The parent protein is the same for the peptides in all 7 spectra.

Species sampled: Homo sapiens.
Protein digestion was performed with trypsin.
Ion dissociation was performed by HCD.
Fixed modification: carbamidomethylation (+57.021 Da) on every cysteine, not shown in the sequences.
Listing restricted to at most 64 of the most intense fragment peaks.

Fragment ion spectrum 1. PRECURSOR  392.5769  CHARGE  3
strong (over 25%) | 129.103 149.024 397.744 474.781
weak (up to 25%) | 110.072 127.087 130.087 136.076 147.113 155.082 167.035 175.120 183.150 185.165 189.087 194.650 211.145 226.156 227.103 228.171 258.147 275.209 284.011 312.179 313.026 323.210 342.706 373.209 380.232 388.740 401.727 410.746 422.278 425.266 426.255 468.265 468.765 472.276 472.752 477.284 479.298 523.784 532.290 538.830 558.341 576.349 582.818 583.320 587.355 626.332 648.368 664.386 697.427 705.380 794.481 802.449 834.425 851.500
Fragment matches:
m/z 129.103: y_1-H2O
m/z 474.781: y_9 2+
m/z 397.744: y_7 2+
m/z 373.209: y_3
m/z 697.427: y_6
m/z 426.255: y_8 2+
m/z 147.113: y_1
m/z 155.082: internal PG
m/z 851.500: y_8
m/z 794.481: y_7
m/z 558.341: b_6-H2O
m/z 127.087: internal PG-CO
m/z 538.830: y_10 2+
m/z 479.298: b_5
m/z 130.087: y_1-NH3
m/z 228.171: b_2
m/z 576.349: b_6
m/z 477.284: internal PGPPK
m/z 472.276: y_4
m/z 227.103: internal PE
m/z 388.740: y_7-H2O 2+
m/z 226.156: internal KP
m/z 323.210: internal PPK
m/z 211.145: b_2-NH3
m/z 422.278: internal PPKV
m/z 258.147: y_2-H2O
m/z 380.232: internal KPGP
Leading candidate: VKPGPPKVPEK (prob. 0.99)

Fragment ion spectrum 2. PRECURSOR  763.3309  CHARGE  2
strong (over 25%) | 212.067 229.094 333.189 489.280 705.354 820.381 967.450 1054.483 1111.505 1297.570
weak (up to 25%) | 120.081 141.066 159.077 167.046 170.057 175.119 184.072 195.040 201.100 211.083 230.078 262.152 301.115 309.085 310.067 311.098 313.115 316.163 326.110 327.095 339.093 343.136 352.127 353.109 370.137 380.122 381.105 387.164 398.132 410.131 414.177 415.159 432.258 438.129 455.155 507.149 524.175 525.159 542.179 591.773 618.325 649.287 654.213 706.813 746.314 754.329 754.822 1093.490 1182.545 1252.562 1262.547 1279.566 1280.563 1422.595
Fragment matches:
m/z 1111.505: y_11
m/z 967.450: y_9
m/z 229.094: b_2
m/z 705.354: y_7
m/z 820.381: y_8
m/z 333.189: y_3
m/z 489.280: y_5
m/z 212.067: b_2-NH3
m/z 1297.570: y_13
m/z 1054.483: y_10
m/z 1182.545: y_12
m/z 262.152: y_2
m/z 415.159: b_4
m/z 159.077: internal AS
m/z 618.325: y_6
m/z 754.822: precursor-NH3 2+
m/z 1093.490: y_11-H2O
m/z 398.132: b_4-NH3
m/z 230.078: internal NN(+0.98)
m/z 175.119: y_1
m/z 141.066: internal AS-H2O
m/z 326.110: b_3-H2O
m/z 387.164: a_4
m/z 327.095: b_3-NH3
m/z 455.155: b_5-NH3
m/z 754.329: precursor-H2O 2+
m/z 201.100: a_2
m/z 211.083: b_2-H2O
m/z 316.163: y_3-NH3
m/z 432.258: y_4
m/z 591.773: y_12 2+
m/z 301.115: internal NN(+0.98)A
m/z 1279.566: y_13-H2O
m/z 649.287: y_13 2+
m/z 120.081: immonium F
Leading candidate: NNN(+0.98)AGSFDSEGVASR (prob. 0.99)

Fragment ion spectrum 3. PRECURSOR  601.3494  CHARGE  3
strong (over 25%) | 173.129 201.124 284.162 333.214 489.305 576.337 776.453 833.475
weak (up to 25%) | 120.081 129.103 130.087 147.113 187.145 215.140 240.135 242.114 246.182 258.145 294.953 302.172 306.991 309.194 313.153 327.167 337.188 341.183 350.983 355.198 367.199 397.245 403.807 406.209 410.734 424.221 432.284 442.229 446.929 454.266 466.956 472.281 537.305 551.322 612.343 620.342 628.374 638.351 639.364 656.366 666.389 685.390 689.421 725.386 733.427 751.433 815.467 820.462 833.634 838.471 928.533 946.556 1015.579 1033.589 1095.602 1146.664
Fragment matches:
m/z 833.475: y_9
m/z 173.129: a_2
m/z 576.337: y_6
m/z 201.124: b_2
m/z 776.453: y_8
m/z 489.305: y_5
m/z 333.214: y_3
m/z 284.162: b_3-H2O
m/z 689.421: y_7
m/z 302.172: b_3
m/z 946.556: y_10
m/z 1033.589: y_11
m/z 838.471: b_9-H2O
m/z 187.145: internal LT-CO
m/z 815.467: y_9-H2O
m/z 147.113: y_1
m/z 638.351: b_7-H2O
m/z 397.245: b_4-H2O
m/z 129.103: y_1-H2O
m/z 242.114: internal GPS
m/z 240.135: internal SLG-H2O
m/z 258.145: internal SLG
m/z 454.266: b_5-H2O
m/z 246.182: y_2
m/z 656.366: b_7
m/z 685.390: y_15-H2O 2+
m/z 1015.579: y_11-H2O
m/z 751.433: b_8-H2O
m/z 551.322: b_6-H2O
m/z 472.281: b_5
m/z 432.284: y_4
m/z 1095.602: b_12-H2O
m/z 215.140: internal LT
m/z 130.087: y_1-NH3
m/z 355.198: internal LGPS
Leading candidate: SLTLGPSLSLGSISGVSVK (prob. 0.99)

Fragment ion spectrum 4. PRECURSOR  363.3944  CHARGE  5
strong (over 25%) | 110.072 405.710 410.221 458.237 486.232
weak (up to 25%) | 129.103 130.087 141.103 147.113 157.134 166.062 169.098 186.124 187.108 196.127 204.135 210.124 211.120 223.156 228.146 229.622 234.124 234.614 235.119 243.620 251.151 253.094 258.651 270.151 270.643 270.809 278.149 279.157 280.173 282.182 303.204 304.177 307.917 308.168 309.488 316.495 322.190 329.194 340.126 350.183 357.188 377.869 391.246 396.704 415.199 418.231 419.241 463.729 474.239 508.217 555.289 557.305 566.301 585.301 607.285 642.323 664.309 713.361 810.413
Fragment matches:
m/z 486.232: b_4
m/z 458.237: a_4
m/z 110.072: immonium H
m/z 410.221: y_12 3+
m/z 405.710: y_8 2+
m/z 810.413: y_8
m/z 169.098: internal PA
m/z 204.135: y_2
m/z 419.241: internal PALH
m/z 303.204: y_3
m/z 141.103: internal PA-CO
m/z 357.188: b_3
m/z 211.120: b_2-NH3
m/z 508.217: internal PASHD
m/z 642.323: y_6
m/z 129.103: y_1-H2O
m/z 251.151: internal LH
m/z 322.190: internal ALH
m/z 566.301: y_11 2+
m/z 585.301: b_5
m/z 270.809: y_8 3+
m/z 228.146: b_2
m/z 147.113: y_1
m/z 418.231: y_4
m/z 713.361: y_7
m/z 329.194: a_3
m/z 186.124: y_2-H2O
m/z 474.239: y_9 2+
m/z 223.156: internal LH-CO
m/z 282.182: internal PAL
m/z 130.087: y_1-NH3
m/z 340.126: internal SHD
m/z 377.869: y_11 3+
m/z 607.285: internal PASHDV
m/z 557.305: a_5
m/z 243.620: b_4 2+
m/z 235.119: internal HP
m/z 253.094: internal HD
m/z 316.495: y_9 3+
m/z 396.704: y_8-H2O 2+
m/z 234.614: b_4-H2O 2+
m/z 187.108: y_2-NH3
m/z 555.289: y_5
m/z 278.149: y_5 2+
Leading candidate: AREEVPALHPASHDVGK (prob. 0.99)

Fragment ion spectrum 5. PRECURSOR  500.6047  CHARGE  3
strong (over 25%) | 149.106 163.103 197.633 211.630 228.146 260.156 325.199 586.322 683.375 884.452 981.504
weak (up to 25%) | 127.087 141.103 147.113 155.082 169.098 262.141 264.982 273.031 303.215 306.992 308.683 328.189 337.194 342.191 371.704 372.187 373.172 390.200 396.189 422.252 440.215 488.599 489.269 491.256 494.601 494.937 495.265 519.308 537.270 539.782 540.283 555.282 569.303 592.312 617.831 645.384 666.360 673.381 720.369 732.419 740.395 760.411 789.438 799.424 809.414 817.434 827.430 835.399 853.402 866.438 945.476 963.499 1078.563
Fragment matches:
m/z 325.199: b_3
m/z 211.630: b_4 2+
m/z 228.146: b_2
m/z 981.504: y_10
m/z 163.103: b_3 2+
m/z 683.375: y_6
m/z 586.322: y_5
m/z 884.452: y_9
m/z 260.156: b_5 2+
m/z 342.191: y_6 2+
m/z 422.252: b_4
m/z 740.395: y_7
m/z 817.434: b_9
m/z 673.381: b_7
m/z 963.499: y_10-H2O
m/z 827.430: y_8
m/z 390.200: y_3
m/z 866.438: y_9-H2O
m/z 127.087: internal PG-CO
m/z 141.103: internal AP-CO
m/z 372.187: y_3-H2O
m/z 373.172: y_3-NH3
m/z 308.683: b_6 2+
m/z 494.937: precursor-H2O 3+ isotope
m/z 537.270: internal PPVQD
m/z 519.308: b_5
m/z 262.141: y_2
m/z 155.082: internal PG
m/z 760.411: b_8
m/z 540.283: y_11 2+ isotope
m/z 169.098: internal AP
m/z 371.704: b_8-H2O 2+
m/z 328.189: b_7-H2O 2+
m/z 809.414: y_8-H2O
m/z 337.194: b_7 2+
m/z 539.782: y_11 2+
m/z 491.256: y_10 2+
m/z 494.601: precursor-H2O 3+
m/z 1078.563: y_11
m/z 489.269: y_4
m/z 645.384: a_7
m/z 789.438: a_9
m/z 732.419: a_8
m/z 147.113: y_1
m/z 396.189: internal PPGSG
m/z 799.424: b_9-H2O
m/z 440.215: internal PVQD
Leading candidate: RAPPPPGSGPPVQDK (prob. 0.99)

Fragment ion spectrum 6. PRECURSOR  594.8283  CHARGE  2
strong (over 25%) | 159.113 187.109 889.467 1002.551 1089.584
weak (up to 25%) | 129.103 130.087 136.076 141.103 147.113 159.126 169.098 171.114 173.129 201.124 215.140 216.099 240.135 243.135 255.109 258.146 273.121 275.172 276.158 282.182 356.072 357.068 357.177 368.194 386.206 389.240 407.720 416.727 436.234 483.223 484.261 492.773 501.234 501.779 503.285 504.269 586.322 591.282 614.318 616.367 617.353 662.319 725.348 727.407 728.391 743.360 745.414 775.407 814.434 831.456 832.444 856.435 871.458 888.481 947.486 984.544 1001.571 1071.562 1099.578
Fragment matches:
m/z 889.467: y_8
m/z 1002.551: y_9
m/z 1089.584: y_10
m/z 187.109: b_2
m/z 159.113: a_2
m/z 173.129: internal SL-CO
m/z 832.444: y_7
m/z 504.269: y_4
m/z 617.353: y_5
m/z 282.182: b_3-H2O
m/z 389.240: y_3
m/z 258.146: y_2-H2O
m/z 201.124: internal SL
m/z 745.414: y_6
m/z 871.458: y_8-H2O
m/z 147.113: y_1
m/z 492.773: y_9-H2O 2+
m/z 501.779: y_9 2+
m/z 171.114: internal LG
m/z 728.391: y_6-NH3
m/z 276.158: y_2
m/z 169.098: b_2-H2O
m/z 129.103: y_1-H2O
m/z 386.206: internal LGSQ
m/z 215.140: internal LQ(+0.98)-CO
m/z 216.099: internal SQ
m/z 727.407: y_6-H2O
m/z 273.121: internal GSQ
m/z 130.087: y_1-NH3
m/z 436.234: y_8-H2O 2+
m/z 984.544: y_9-H2O
m/z 255.109: internal GSQ-H2O
m/z 243.135: internal LQ(+0.98)
m/z 407.720: y_7-H2O 2+
m/z 357.177: internal QID
m/z 814.434: y_7-H2O
m/z 586.322: precursor-NH3 2+
m/z 416.727: y_7 2+
Leading candidate: VSLGSQIDLQ(+0.98)K (prob. 0.99)

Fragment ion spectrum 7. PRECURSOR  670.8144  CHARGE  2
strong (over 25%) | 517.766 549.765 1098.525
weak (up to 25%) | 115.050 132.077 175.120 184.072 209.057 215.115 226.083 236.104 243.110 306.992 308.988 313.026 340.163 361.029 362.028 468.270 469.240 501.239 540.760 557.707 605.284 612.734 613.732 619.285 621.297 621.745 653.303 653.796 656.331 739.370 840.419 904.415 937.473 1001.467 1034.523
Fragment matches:
m/z 549.765: y_10 2+
m/z 517.766: y_10-CH4SO 2+
m/z 1098.525: y_10
m/z 1034.523: y_10-CH4SO
m/z 243.110: b_2
m/z 226.083: b_2-NH3
m/z 1001.467: y_9
m/z 937.473: y_9-CH4SO
m/z 501.239: y_9 2+
m/z 340.163: b_3
m/z 656.331: y_6
m/z 175.120: y_1
m/z 540.760: y_10-H2O 2+
m/z 469.240: y_9-CH4SO 2+
m/z 468.270: y_4
m/z 840.419: y_8-CH4SO
m/z 605.284: y_11-NH3 2+
m/z 904.415: y_8
m/z 739.370: y_7-CH4SO
m/z 215.115: a_2
Leading candidate: NQPPTM(+15.99)GMGHVR (prob. 0.98)

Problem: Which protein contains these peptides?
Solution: Protein cordon-bleu (COBL, O75128).

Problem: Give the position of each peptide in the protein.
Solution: VKPGPPKVPEK (143-153), SLTLGPSLSLGSISGVSVK (276-294), RAPPPPGSGPPVQDK (301-315), VSLGSQIDLQK (320-330), NNNAGSFDSEGVASR (561-575), AREEVPALHPASHDVGK (593-609), NQPPTMGMGHVR (834-845).

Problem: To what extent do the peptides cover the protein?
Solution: Coverage: 100 of 1261 residues, 8%.